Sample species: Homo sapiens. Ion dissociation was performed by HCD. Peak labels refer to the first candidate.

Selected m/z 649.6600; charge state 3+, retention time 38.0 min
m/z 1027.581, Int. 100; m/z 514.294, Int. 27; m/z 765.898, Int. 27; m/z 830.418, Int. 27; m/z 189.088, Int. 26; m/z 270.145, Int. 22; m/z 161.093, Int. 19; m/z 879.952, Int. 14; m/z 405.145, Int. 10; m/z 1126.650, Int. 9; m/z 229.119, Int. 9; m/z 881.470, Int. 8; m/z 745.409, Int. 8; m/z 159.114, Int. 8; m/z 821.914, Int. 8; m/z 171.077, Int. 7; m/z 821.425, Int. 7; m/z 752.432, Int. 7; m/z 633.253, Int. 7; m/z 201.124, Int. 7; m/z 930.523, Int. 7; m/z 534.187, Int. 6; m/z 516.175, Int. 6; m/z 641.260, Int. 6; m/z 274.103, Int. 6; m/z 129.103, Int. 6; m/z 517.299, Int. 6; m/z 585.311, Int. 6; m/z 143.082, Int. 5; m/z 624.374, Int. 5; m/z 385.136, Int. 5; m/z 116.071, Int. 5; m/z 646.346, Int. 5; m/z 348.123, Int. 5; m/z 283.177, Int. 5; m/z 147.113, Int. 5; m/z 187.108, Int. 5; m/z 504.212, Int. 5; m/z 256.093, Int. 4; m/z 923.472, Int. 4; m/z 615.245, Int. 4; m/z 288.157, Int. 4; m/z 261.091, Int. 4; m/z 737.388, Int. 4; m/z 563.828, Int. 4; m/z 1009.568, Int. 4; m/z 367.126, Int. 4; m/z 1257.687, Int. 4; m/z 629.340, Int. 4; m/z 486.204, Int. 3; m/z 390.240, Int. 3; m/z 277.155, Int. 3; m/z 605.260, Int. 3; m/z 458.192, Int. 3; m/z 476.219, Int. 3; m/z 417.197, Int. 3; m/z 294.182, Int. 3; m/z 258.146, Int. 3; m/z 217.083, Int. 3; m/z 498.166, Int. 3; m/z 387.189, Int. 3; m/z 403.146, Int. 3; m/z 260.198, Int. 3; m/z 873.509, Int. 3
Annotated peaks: y1 147.113, y4 517.299, y5 646.346, y6 745.409, y7 873.509, y8 930.523, y9 1027.581, y9(2+) 514.294, y10 1126.650, y10(2+) 563.828, y11 1257.687, y13(2+) 737.388, y14(2+) 765.898, y15(2+) 830.418, y16(2+) 879.952, y17(2+) 923.472, b2 189.088, b3 288.157, b4 417.197, y1-18 129.103, y2-18 258.146, y3-17 387.189, y9-18 1009.568, y15-17(2+) 821.914, b2-18 171.077, b3-18 270.145, a2 161.093, int SV-28 159.114, int SV 187.108, int VE-28 201.124, int SE 217.083, int VE 229.119, int EGS-18 256.093, int EM 261.091, int EGS 274.103, int PGK 283.177, int SEM 348.123, int EGSE 403.146, int GSEM 405.145, int PGKVEL 624.374
Assignment: TSVEGSEMVPGKVELQEK (fairly confident)
Modifications: none; Formula: C82H139N21O31S; Calculated mass: 1945.9667 Da; Bond coverage: 14 of 17; Protein match: Regulator of chromosome condensation (RCC1, P18754); Species: Homo sapiens; Measured neutral mass: 1945.958 Da